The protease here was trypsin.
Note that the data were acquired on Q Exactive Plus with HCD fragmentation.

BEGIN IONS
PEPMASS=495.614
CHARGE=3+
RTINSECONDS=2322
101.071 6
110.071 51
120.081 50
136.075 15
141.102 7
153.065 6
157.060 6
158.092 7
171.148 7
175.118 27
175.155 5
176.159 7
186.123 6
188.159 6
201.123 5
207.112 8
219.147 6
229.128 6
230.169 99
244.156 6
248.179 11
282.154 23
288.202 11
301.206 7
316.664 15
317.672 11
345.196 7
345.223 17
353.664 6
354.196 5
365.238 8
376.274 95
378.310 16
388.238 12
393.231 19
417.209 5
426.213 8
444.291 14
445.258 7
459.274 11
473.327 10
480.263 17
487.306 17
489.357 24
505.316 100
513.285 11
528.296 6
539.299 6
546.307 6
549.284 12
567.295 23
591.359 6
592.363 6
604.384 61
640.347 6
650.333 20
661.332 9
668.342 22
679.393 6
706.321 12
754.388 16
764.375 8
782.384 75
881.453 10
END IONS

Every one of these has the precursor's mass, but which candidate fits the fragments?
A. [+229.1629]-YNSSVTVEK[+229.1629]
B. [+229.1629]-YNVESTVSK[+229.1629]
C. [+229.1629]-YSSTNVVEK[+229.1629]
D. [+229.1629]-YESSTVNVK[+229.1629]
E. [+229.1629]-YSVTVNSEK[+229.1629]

Best fit: C
Looking at matched b and y ions, we get 5 for A, 2 for B, 9 for C, 2 for D and 4 for E.

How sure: 99%
Fragment ions:
mz,ion
376.274,y_1
505.316,y_2
604.384,y_3
393.231,b_1
480.263,b_2
567.295,b_3
668.342,b_4
782.384,b_5
881.453,b_6
487.306,y_2-H2O
244.156,y_2-H2O^2
549.284,b_3-H2O
650.333,b_4-H2O
764.375,b_5-H2O
365.238,a_1
539.299,a_3
640.347,a_4
754.388,a_5
136.075,immonium Y
230.169,tag ion